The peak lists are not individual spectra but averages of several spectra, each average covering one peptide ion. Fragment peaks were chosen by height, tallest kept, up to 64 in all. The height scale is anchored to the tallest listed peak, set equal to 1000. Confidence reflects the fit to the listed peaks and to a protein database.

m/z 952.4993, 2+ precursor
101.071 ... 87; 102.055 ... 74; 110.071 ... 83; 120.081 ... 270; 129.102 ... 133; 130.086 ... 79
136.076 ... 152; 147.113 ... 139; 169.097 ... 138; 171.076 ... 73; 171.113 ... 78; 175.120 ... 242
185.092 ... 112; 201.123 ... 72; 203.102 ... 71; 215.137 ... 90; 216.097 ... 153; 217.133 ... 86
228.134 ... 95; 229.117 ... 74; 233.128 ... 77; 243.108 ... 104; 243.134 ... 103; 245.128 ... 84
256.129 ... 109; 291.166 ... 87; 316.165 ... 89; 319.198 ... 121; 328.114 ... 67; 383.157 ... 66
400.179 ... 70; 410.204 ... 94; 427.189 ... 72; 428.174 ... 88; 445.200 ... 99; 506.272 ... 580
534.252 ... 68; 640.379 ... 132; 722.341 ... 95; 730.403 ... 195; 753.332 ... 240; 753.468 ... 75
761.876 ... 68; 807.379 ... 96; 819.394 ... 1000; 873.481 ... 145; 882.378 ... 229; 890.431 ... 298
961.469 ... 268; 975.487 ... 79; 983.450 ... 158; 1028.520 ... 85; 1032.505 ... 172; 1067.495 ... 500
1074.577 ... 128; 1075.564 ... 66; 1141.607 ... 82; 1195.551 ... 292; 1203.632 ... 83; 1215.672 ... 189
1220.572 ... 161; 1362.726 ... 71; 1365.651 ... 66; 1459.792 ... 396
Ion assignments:
y1: 147.113
y3: 319.198
y6: 640.379
y7: 753.468
y11: 1215.672
y12: 1362.726
y13: 1459.792
y13^2+: 730.403
b2: 203.102
b5: 445.200
y1-18: 129.102
y1-17: 130.086
y2-17: 201.123
b2-18: 185.092
b3-18: 256.129
b5-18: 427.189
b5-17: 428.174
int AGN: 243.108
immonium E: 102.055
immonium H: 110.071
immonium F: 120.081
Rank 1: TTAGNPFFSEVLHAITAK (highly likely)
Modifications: none
Molecular formula: C87H134N22O26
Matched intensity: 28%
Protein's organism: Escherichia coli
Order not shown by the fragments: A3-N5, F8-V11, H13-I15, T16-A17

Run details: Taxonomy: Escherichia coli. Fragmented by HCD.